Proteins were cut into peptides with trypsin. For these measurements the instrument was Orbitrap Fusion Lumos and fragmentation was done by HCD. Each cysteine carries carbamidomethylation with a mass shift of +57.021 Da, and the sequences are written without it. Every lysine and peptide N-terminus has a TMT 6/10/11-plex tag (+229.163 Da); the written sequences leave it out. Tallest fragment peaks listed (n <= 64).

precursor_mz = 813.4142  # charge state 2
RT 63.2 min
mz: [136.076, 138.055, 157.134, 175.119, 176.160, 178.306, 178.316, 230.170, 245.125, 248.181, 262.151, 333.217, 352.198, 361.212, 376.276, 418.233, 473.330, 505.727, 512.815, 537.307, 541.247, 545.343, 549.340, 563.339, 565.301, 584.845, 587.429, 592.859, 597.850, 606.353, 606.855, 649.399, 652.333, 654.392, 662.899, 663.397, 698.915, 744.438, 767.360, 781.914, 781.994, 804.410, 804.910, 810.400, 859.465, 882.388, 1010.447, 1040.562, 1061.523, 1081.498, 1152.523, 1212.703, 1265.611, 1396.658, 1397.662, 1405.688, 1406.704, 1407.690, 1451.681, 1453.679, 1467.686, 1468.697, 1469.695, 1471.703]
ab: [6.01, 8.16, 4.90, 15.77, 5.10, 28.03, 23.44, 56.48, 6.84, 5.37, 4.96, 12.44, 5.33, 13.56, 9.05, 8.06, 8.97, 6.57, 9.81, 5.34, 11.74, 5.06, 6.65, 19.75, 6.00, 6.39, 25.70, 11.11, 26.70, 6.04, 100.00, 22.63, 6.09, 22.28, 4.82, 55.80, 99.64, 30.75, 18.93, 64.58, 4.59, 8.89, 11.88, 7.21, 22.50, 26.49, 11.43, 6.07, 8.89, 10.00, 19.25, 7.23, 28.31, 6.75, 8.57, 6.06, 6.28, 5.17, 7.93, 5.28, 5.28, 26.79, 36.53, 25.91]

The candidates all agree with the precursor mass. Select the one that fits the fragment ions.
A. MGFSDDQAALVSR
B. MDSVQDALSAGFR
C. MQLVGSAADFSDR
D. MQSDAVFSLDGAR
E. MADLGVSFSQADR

A: MGFSDDQAALVSR.

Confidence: 99%
Peak identities: cleaved tag at 230.170, y(7)+ at 744.438, b(10)+ at 1265.611, b(6)+ at 882.388, y(8)+ at 859.465, b(9)+ at 1152.523, b(5)+ at 767.360, y(1)+ at 175.119, b(1)+ at 361.212, a(1)+ at 333.217, precursor-H2O++ iso1 at 804.910, b(7)+ at 1010.447, precursor-H2O++ at 804.410, y(10)+ at 1061.523, b(2)+ at 418.233, y(2)-NH3+ at 245.125, b(4)+ at 652.333, b(3)+ at 565.301, a(3)+ at 537.307, y(5)+ at 545.343, y(2)+ at 262.151